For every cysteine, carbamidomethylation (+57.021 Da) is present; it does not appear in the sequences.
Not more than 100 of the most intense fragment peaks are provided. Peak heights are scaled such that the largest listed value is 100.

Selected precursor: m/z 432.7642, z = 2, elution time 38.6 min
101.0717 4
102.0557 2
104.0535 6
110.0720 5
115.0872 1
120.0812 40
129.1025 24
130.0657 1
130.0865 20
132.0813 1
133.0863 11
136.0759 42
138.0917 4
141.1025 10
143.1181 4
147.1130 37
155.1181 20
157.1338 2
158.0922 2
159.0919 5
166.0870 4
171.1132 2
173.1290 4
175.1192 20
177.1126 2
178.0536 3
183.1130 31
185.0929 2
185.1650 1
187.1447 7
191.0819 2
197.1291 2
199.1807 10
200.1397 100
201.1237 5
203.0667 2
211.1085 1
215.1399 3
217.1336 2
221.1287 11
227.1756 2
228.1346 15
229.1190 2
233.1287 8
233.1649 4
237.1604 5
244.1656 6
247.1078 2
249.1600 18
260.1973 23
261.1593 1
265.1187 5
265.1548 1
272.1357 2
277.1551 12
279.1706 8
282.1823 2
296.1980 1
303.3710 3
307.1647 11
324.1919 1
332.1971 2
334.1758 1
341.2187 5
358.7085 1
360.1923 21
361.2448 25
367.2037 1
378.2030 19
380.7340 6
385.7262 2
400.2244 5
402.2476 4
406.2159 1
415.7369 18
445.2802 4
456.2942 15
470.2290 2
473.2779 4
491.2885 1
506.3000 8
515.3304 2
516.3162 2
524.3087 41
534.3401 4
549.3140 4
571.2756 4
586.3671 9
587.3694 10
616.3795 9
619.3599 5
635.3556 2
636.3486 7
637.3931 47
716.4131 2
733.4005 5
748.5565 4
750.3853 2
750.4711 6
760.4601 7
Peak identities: 147.1130 y1, 260.1973 y2, 361.2448 y3, 524.3087 y4, 637.3931 y5, 750.4711 y6, 228.1346 b2, 341.2187 b3, 129.1025 y1-H2O, 130.0865 y1-NH3, 506.3000 y4-H2O, 211.1085 b2-NH3, 324.1919 b3-NH3, 200.1397 a2, 187.1447 int(TI-CO), 197.1291 int(TI-H2O), 199.1807 int(LL-CO), 215.1399 int(TI), 227.1756 int(LL), 247.1078 int(YT-H2O), 249.1600 int(LY-CO), 265.1187 int(YT), 277.1551 int(LY), 360.1923 int(LYT-H2O), 378.2030 int(LYT), 491.2885 int(LLYT), 136.0759 Imm-Y
Peptide: NLLYTIK
Posterior probability: 99%
PTMs: none | Formula: C41H69N9O11 | Monoisotopic mass: 863.5117 Da | Mass error: +2.5 ppm | Bond coverage: 6 of 6 | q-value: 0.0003 | Observed mass: 863.514 Da

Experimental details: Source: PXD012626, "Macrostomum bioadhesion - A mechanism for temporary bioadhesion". Sample: Macrostomum lignano. Sample details: strain: DV1; material: tail tissue; extract: deglycosylated. Peptides were produced with trypsin as the protease. Mass spectrometer: Q Exactive. Fragmentation method: HCD.